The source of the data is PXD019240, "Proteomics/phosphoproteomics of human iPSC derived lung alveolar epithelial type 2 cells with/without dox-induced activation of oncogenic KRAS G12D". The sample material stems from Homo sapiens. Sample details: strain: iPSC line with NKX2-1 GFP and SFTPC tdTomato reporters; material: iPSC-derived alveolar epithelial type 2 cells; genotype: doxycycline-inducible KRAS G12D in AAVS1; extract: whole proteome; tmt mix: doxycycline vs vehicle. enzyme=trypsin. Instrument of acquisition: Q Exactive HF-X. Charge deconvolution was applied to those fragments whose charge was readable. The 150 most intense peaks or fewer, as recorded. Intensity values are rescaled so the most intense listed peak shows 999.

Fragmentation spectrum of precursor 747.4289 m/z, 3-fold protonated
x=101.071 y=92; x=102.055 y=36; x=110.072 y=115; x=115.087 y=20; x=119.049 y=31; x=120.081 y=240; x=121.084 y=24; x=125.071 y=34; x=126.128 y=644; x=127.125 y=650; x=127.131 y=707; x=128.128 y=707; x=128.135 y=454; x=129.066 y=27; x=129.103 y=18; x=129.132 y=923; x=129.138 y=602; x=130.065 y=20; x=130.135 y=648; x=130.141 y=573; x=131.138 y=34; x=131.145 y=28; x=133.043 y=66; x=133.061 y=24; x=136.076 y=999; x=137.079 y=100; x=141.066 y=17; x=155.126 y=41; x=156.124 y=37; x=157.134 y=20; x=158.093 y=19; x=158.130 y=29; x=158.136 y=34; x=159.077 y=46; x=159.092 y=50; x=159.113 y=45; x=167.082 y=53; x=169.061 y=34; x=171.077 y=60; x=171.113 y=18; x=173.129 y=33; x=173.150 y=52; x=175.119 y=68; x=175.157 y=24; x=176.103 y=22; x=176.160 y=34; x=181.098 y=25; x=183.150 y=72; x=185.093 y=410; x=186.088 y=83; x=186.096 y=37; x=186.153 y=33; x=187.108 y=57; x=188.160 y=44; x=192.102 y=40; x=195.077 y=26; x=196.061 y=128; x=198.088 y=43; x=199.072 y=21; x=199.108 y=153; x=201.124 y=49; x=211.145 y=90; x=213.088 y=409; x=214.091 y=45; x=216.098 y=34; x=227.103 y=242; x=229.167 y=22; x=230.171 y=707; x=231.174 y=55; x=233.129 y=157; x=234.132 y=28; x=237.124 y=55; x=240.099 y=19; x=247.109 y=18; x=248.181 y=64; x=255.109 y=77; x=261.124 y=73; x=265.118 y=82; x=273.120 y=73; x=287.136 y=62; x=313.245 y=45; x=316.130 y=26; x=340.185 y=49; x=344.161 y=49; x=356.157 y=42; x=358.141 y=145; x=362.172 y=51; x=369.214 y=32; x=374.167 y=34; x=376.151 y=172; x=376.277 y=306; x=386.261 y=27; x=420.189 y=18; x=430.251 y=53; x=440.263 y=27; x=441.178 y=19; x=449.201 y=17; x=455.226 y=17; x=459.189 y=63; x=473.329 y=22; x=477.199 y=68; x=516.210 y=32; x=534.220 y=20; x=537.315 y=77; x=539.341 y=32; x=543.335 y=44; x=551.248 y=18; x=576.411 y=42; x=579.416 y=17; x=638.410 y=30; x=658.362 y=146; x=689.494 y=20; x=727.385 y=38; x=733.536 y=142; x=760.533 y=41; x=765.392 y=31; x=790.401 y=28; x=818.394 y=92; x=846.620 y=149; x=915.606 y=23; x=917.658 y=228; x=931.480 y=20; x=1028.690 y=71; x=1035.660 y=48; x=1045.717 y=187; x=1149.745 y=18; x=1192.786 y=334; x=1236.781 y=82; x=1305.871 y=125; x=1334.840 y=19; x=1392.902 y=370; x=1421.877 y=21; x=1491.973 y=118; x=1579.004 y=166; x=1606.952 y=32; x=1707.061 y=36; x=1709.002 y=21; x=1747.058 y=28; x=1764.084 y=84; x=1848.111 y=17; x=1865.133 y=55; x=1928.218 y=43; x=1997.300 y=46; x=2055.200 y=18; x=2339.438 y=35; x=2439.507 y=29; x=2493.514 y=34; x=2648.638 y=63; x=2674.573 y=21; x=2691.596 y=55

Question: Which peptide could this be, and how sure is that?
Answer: DPYTGQSVSLFQALK[TMT6plex]K[TMT6plex] [confident]

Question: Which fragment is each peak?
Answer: 136.076 -> imm. Y, 129.132 -> reporter ion, 128.128 -> reporter ion, 127.131 -> reporter ion, 230.171 -> tag ion, 127.125 -> reporter ion, 130.135 -> reporter ion, 126.128 -> reporter ion, 129.138 -> reporter ion, 130.141 -> reporter ion, 128.135 -> reporter ion, 185.093 -> a2, 213.088 -> b2, 1392.902 -> y8, 1192.786 -> y6, 376.277 -> y1, 120.081 -> imm. F, 917.658 -> y4, 1045.717 -> y5, 376.151 -> b3, 1579.004 -> y10, 233.129 -> PY-CO internal, 846.620 -> y3, 358.141 -> b3-H2O, 733.536 -> y2, 1305.871 -> y7, 1491.973 -> y9, 137.079 -> imm. Y iso1, 101.071 -> imm. Q, 1764.084 -> y12, 186.088 -> GQ internal, 265.118 -> YT internal, 255.109 -> GQS-H2O internal, 261.124 -> PY internal, 273.120 -> GQS internal, 1028.690 -> y5-NH3, 477.199 -> b4, 459.189 -> b4-H2O, 287.136 -> TGQ internal, 187.108 -> SV internal, 237.124 -> YT-CO internal, 231.174 -> tag ion iso1, 1865.133 -> y13, 362.172 -> PYT internal, 344.161 -> PYT-H2O internal, 201.124 -> SL internal, 159.077 -> TG internal, 214.091 -> b2 iso1, 159.113 -> SV-CO internal, 198.088 -> QS-H2O internal, 186.096 -> a2 iso1, 1707.061 -> y11, 131.138 -> reporter ion, 374.167 -> TGQS internal, 216.098 -> QS internal, 173.129 -> SL-CO internal, 516.210 -> b5-H2O, 1747.058 -> y12-NH3, 234.132 -> PY-CO internal iso1, 131.145 -> reporter ion, 195.077 -> b2-H2O, 121.084 -> imm. F iso1, 534.220 -> b5, 158.093 -> GQ-CO internal, 247.109 -> YT-H2O internal, 449.201 -> a4, 1848.111 -> y13-NH3, 141.066 -> TG-H2O internal

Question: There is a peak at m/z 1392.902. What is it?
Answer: m/z 1392.902 is y8: the last 8 residues (SLFQALKK), charge 1+.

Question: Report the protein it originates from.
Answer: Plectin (PLEC, Q15149), residues 3244 to 3259.